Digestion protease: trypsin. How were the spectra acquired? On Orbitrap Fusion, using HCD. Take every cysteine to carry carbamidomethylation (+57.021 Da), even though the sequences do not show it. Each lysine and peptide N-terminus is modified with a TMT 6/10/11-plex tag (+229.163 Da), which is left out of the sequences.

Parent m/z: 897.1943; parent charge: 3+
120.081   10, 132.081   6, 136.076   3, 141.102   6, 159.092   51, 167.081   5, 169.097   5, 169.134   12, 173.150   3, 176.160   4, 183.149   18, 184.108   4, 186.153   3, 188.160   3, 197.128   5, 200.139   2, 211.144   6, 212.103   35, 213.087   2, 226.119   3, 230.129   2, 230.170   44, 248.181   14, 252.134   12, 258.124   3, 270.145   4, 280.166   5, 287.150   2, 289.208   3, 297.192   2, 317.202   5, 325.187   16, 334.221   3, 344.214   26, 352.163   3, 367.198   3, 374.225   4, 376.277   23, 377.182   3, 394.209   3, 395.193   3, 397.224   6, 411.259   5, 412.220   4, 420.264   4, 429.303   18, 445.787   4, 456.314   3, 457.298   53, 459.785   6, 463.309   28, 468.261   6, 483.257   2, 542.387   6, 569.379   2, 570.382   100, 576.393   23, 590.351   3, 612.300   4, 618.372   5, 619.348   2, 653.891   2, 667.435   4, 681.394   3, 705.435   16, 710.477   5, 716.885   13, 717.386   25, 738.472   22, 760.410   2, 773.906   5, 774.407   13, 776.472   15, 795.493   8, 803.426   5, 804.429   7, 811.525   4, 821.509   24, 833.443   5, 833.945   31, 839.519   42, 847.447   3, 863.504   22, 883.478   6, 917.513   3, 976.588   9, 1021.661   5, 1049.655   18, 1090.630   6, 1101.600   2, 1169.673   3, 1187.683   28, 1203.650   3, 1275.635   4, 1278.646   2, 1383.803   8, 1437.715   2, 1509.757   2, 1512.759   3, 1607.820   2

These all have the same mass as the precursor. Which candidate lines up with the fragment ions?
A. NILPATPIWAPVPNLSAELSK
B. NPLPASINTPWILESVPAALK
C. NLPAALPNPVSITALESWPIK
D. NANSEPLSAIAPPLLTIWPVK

The answer is NILPATPIWAPVPNLSAELSK, option A.

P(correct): 99%
Ions assigned:
141.102  PA-CO internal
159.092  immonium W
169.097  PA internal
169.134  PV-CO internal
183.149  LP-CO internal
184.108  PN-CO internal
197.128  PV internal
211.144  LP internal
212.103  PN internal
230.129  WA-CO internal
230.170  cleaved tag
252.134  PAT-H2O internal
258.124  WA internal
270.145  PAT internal
325.187  PNL internal
344.214  b1
367.198  PATP internal
376.277  y1
397.224  PIW internal
412.220  PNLS internal
429.303  a2
457.298  b2
463.309  y2
468.261  PIWA internal
483.257  PNLSA internal
542.387  a3
570.382  b3
576.393  y3
612.300  PNLSAE internal
667.435  b4
705.435  y4
710.477  a5
738.472  b5
776.472  y5
811.525  a6
821.509  b6-H2O
839.519  b6
863.504  y6
917.513  y15-NH3 2+
976.588  y7
1021.661  a8
1049.655  b8
1090.630  y8
1169.673  y9-H2O
1187.683  y9
1383.803  y11